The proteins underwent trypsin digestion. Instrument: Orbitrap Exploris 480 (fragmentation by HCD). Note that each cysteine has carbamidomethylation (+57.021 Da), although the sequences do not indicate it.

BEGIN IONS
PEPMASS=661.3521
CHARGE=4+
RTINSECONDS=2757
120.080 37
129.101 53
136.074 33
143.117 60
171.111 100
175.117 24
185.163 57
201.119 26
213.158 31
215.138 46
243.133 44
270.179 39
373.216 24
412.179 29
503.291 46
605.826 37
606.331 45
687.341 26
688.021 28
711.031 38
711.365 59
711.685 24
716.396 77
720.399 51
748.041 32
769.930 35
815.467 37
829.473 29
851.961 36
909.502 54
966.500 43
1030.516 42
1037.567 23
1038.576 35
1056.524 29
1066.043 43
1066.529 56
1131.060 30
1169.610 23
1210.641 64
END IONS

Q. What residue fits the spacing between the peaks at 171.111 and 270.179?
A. Observed difference: 99.068. Matching residue: valine (V). Residue mass: 99.068.

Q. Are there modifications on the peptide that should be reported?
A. No, none to report.

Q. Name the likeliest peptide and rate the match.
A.
1. VAVLEAGADDYVTKPFHLEEVIAR, confident, 99%

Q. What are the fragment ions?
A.
- 175.117: y1
- 716.396: y6
- 829.473: y7
- 1210.641: y10
- 605.826: y10++
- 720.399: y12++
- 769.930: y13++
- 606.331: y15+++
- 966.500: y16++
- 1030.516: y18++
- 687.341: y18+++
- 1066.043: y19++
- 711.031: y19+++
- 171.111: b2
- 270.179: b3
- 143.117: a2
- 185.163: internal-VL-CO
- 213.158: internal-VL
- 215.138: internal-LE-CO
- 243.133: internal-LE
- 120.080: imm. F
- 136.074: imm. Y
- 711.365: y19+++ M+1

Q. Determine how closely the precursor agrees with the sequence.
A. Since the calculated m/z is 661.3511, the error works out to +1.6 ppm.

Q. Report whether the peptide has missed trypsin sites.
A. None were missed.

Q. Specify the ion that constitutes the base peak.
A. m/z: 171.111 | Ion: b2 | Description: the first 2 residues (VA), charge 1+